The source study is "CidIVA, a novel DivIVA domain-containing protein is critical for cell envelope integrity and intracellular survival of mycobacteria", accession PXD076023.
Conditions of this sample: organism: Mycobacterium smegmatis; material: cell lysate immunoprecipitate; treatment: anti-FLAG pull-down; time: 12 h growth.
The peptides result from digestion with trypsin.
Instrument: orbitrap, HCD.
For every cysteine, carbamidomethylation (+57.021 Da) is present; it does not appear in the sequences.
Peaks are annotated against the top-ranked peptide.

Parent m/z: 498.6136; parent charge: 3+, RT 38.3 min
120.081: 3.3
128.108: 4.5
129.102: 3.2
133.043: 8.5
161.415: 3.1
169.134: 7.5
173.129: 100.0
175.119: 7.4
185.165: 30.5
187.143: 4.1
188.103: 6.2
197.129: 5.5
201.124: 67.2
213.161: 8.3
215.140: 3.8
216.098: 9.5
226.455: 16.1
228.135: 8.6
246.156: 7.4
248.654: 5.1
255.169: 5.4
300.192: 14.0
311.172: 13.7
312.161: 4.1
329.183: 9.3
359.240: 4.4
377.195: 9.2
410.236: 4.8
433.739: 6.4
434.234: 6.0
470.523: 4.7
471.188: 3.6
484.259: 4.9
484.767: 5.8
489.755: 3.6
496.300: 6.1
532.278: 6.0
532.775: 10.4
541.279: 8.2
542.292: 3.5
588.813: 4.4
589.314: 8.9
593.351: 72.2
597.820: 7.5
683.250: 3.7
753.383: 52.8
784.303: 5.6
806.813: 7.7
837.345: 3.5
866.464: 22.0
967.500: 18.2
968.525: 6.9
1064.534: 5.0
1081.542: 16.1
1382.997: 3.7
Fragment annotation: 133.043 (immonium C(cam)), 173.129 (a2), 175.119 (y1), 185.165 (LV-CO internal), 187.143 (TL-CO internal), 188.103 (NT-CO internal), 197.129 (TL-H2O internal), 201.124 (b2), 213.161 (LV internal), 215.140 (TL internal), 216.098 (NT internal), 228.135 (LN internal), 246.156 (y2), 248.654 (y4 2+), 300.192 (b3), 311.172 (LNT-H2O internal), 329.183 (LNT internal), 359.240 (y3), 377.195 (y6 2+), 433.739 (y7 2+), 484.259 (y8 2+), 496.300 (y4), 532.278 (y9-H2O 2+), 532.775 (y9-NH3 2+), 541.279 (y9 2+), 588.813 (y10-H2O 2+), 589.314 (y10-NH3 2+), 593.351 (y5), 597.820 (y10 2+), 753.383 (y6), 866.464 (y7), 967.500 (y8), 1064.534 (y9-NH3), 1081.542 (y9)
Top hit: SLVLNTLCPHLAR
Match probability: 99%
Lower-ranked matches: none in contention
Modified residues: only the fixed ones
Calculated monoisotopic mass: 1492.8184 Da
Bonds covered: 11 of 12
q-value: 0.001
Observed mass: 1492.819 Da
Order not fixed by the main ion series: S1-L2